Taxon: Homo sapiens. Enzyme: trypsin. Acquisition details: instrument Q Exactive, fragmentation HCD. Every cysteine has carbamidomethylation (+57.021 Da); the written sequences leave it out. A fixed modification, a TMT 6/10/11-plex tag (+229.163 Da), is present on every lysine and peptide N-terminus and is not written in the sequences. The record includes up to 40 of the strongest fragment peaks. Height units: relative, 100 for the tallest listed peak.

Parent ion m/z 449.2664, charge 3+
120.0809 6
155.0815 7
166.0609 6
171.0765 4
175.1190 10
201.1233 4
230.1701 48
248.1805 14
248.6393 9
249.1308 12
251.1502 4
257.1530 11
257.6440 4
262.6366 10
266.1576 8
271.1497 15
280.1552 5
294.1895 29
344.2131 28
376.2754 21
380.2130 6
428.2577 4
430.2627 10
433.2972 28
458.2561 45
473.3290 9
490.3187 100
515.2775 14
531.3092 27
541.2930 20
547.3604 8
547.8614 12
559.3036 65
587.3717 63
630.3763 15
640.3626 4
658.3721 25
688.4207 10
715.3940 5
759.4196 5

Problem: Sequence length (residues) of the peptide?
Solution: Peptide length = 9 residues.

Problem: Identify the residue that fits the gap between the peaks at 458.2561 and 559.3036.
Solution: Between the peaks lies a gap of 101.0475, matching threonine (T), for which the residue mass is 101.0477.

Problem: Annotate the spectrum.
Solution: 155.0815 [PG internal] | 201.1233 [TV internal] | 230.1701 [cleaved tag] | 294.1895 [y4^2+] | 344.2131 [b1] | 376.2754 [y1] | 430.2627 [a2] | 433.2972 [y2] | 458.2561 [b2] | 490.3187 [y3] | 531.3092 [a3] | 541.2930 [b3-H2O] | 559.3036 [b3] | 587.3717 [y4] | 630.3763 [a4] | 640.3626 [b4-H2O] | 658.3721 [b4] | 688.4207 [y5] | 759.4196 [b5]

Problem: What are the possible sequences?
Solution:
1. NNTVTPGGK - very high

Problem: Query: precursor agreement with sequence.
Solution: Theory gives m/z 449.2662; the error is then +0.5 ppm.

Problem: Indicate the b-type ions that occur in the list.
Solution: b1, b2, b3, b4 and b5.

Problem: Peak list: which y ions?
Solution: y1, y2, y3, y4 and y5.